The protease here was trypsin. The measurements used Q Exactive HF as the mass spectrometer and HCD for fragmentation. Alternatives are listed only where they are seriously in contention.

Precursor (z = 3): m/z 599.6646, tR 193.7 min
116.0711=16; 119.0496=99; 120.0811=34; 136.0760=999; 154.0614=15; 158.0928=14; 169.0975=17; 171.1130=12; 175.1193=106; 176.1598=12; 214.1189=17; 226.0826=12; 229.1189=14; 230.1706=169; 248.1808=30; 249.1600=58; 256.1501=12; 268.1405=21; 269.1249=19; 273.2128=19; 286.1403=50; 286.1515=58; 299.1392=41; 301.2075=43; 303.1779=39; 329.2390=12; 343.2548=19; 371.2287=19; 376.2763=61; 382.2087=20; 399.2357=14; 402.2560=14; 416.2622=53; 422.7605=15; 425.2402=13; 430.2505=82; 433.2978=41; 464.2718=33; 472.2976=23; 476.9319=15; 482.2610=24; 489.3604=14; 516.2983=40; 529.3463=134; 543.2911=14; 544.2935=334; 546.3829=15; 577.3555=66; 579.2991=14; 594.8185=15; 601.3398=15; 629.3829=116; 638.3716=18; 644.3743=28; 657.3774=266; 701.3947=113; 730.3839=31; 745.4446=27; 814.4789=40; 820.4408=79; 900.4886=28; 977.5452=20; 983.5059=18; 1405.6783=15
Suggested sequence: (+229.16)-AENIYYIGDLIQR (99%)
Modified residues: a TMT 6/10/11-plex tag on the N-terminus
Formula: C79[13C]4H130N19[15N]O24
Intensity explained: 75%
Assigned peaks:
- immonium Y, 136.08
- y1-NH3, 158.09
- internal-IG, 171.11
- y1, 175.12
- internal-DL, 229.12
- intact tag, 230.17
- a1, 273.21
- internal-IGD, 286.14
- y2-NH3, 286.15
- b1, 301.21
- y2, 303.18
- y3-NH3, 399.24
- a2, 402.26
- y3, 416.26
- b2, 430.25
- a3, 516.30
- y4, 529.35
- b3, 544.29
- a4, 629.38
- y5, 644.37
- b4, 657.38
- y6, 701.39
- y7, 814.48
- b5, 820.44
- y8, 977.55
- b6, 983.51